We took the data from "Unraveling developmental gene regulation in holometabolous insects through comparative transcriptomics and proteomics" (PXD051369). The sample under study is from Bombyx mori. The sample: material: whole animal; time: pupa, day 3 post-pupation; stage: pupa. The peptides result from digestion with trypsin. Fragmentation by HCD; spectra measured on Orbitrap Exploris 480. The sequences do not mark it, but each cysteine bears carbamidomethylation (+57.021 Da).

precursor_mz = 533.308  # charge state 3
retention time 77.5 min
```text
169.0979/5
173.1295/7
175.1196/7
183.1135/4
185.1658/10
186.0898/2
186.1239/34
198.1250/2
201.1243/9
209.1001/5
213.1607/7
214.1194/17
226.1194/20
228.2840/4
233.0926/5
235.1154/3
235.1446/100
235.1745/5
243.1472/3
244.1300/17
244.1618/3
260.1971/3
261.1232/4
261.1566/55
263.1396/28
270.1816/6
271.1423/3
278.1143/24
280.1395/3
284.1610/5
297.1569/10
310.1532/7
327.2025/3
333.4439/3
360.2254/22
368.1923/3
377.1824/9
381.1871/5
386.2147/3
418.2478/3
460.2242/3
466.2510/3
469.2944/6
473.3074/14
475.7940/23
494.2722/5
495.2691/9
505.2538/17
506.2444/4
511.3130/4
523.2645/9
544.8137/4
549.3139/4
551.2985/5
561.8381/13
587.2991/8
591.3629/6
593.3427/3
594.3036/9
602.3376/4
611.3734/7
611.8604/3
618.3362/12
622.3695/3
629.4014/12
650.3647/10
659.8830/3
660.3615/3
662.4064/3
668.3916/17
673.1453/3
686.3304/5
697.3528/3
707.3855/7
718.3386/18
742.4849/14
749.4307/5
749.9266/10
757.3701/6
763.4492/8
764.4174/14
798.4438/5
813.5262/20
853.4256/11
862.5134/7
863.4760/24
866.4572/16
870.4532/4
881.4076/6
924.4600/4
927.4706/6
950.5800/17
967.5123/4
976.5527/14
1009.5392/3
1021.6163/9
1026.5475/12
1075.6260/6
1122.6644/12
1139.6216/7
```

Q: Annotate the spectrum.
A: 173.1295 (internal VT-CO); 183.1135 (internal VT-H2O); 185.1658 (internal VI-CO); 186.1239 (internal NV-CO); 201.1243 (internal VT); 213.1607 (internal VI); 214.1194 (internal NV); 235.1446 (a2); 243.1472 (y2-H2O); 244.1300 (y2-NH3); 261.1566 (y2); 263.1396 (b2); 270.1816 (internal LGV); 278.1143 (internal YN); 280.1395 (internal AHA); 310.1532 (internal TAH); 327.2025 (internal IVN); 360.2254 (y3); 377.1824 (b3); 381.1871 (internal TAHA); 473.3074 (y4); 475.7940 (y9 2+); 505.2538 (b10-NH3 2+); 511.3130 (y10 2+); 561.8381 (y11 2+); 611.3734 (y12 2+); 629.4014 (y6); 659.8830 (y13-NH3 2+); 668.3916 (y13 2+); 742.4849 (y7); 749.9266 (y14 2+); 813.5262 (y8); 950.5800 (y9); 1021.6163 (y10); 1026.5475 (b10); 1122.6644 (y11)

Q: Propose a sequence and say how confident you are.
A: VYNVTAHALGVIVNK (confidence 99%)

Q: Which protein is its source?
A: Large ribosomal subunit protein eL21 (RpL21, Q5UAR8), residues 64 to 78.

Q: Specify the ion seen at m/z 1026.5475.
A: The ion observed at m/z 1026.5475 is b10. It represents the first 10 residues (VYNVTAHALG), charge 1+.

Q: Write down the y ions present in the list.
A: y2, y3, y4, y6, y7, y8, y9, y10, y11, y12, y13 and y14.

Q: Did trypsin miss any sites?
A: None present.